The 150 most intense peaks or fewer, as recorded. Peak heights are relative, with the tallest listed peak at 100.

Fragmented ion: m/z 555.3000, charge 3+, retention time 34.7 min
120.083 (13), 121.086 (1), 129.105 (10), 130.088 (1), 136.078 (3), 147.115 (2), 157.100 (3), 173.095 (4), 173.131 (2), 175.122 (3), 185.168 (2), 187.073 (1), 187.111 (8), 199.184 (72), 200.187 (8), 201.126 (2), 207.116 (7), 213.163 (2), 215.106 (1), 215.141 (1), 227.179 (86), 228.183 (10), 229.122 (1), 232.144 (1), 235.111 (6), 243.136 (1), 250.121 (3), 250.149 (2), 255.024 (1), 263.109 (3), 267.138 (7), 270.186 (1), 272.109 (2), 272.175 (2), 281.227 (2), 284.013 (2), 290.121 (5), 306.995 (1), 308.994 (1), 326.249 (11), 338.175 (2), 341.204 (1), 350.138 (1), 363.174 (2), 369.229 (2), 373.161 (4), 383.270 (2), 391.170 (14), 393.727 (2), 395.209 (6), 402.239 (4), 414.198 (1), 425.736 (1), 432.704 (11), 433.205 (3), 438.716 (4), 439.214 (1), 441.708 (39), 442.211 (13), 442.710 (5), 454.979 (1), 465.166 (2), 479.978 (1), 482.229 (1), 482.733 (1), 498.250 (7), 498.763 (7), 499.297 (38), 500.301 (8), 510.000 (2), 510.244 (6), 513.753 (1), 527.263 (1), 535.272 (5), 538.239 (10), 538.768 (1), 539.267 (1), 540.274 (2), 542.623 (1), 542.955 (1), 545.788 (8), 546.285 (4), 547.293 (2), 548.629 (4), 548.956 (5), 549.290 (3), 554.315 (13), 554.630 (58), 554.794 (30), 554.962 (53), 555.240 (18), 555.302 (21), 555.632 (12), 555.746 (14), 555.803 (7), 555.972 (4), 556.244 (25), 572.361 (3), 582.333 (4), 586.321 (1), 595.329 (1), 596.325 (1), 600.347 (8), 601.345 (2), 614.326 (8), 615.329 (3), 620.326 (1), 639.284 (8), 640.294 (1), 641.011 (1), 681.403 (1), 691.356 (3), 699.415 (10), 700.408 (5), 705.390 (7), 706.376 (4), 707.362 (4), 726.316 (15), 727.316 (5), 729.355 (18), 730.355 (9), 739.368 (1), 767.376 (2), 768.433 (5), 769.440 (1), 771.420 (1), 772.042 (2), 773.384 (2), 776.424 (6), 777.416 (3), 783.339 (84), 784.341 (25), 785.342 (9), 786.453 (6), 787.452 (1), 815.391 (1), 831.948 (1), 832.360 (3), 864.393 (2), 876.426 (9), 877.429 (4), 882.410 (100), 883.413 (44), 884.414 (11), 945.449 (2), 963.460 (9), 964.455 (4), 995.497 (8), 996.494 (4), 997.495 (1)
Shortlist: {"[Acetyl]-KEKKLLVGSEDYGR": "40%", "K[Acetyl]EKKLLVGSEDYGR": "20%", "KEKK[Acetyl]LLVGSEDYGR": "15%", "KEK[Acetyl]KLLVGSEDYGR": "10%"}
Too few site-determining ions to place the modification firmly.
Protein match: Spectrin alpha chain, non-erythrocytic 1 (SPTAN1, Q13813); Taxon: Homo sapiens
Explained peaks (best match):
ion	m/z
y8	882.410
y7	783.339
y8 13C	883.413
y8++	441.708
y7 13C	784.341
y6	726.316
y8++ 13C	442.211
internal LLV	326.249
y8-H2O++	432.704
y8 13C2	884.414
y7 13C2	785.342
y9	995.497
y10-H2O++	545.788
y5	639.284
y9++	498.250
y3	395.209
y4	510.244
y6 13C	727.316
y8++ 13C2	442.710
y9 13C	996.494
y10-H2O++ 13C	546.285
imm(Y)	136.078
y1	175.122
y8-H2O++ 13C	433.205
internal EDYG	465.166
y8-H2O	864.393
internal LLVG	383.270
internal LVG	270.186
y9 13C2	997.495
y2	232.144

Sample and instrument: This sample is of Homo sapiens origin. Dissociation method: HCD.